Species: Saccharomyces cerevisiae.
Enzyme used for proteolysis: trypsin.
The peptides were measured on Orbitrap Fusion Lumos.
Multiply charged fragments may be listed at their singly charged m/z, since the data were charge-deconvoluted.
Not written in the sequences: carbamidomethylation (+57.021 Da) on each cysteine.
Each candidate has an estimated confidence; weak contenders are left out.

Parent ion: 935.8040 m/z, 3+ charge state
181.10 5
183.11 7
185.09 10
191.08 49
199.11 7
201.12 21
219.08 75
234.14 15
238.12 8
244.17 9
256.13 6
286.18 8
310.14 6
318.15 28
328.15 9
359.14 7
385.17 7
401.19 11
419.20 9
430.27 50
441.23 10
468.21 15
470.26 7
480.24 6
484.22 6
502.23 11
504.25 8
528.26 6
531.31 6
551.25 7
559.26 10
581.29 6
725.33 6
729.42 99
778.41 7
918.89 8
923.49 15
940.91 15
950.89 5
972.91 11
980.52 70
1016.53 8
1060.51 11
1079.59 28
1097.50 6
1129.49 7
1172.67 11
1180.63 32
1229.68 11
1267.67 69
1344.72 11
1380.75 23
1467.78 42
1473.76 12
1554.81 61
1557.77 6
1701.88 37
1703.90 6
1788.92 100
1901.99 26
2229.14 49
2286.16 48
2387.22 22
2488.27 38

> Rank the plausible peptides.
SMVTTGPTELSFSSLSTVGGHPTTPVSK, near certain

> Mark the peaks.
181.10 = internal PT-18; 183.11 = internal VT-18; 191.08 = a2; 199.11 = internal PT; 201.12 = internal VT; 219.08 = b2; 234.14 = y2; 238.12 = internal TGP-18; 256.13 = internal TGP; 310.14 = internal PTE-18; 318.15 = b3; 328.15 = internal PTE; 385.17 = internal GPTE; 401.19 = b4-18; 419.20 = b4; 430.27 = y4; 441.23 = internal PTEL; 502.23 = b5-18; 528.26 = internal PTELS; 531.31 = y5; 559.26 = b6-18; 729.42 = y7; 923.49 = y9; 980.52 = y10; 1079.59 = y11; 1180.63 = y12; 1267.67 = y13; 1380.75 = y14; 1467.78 = y15; 1554.81 = y16; 1701.88 = y17; 1788.92 = y18; 1901.99 = y19; 2229.14 = y22; 2286.16 = y23; 2387.22 = y24; 2488.27 = y25

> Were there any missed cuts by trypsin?
None.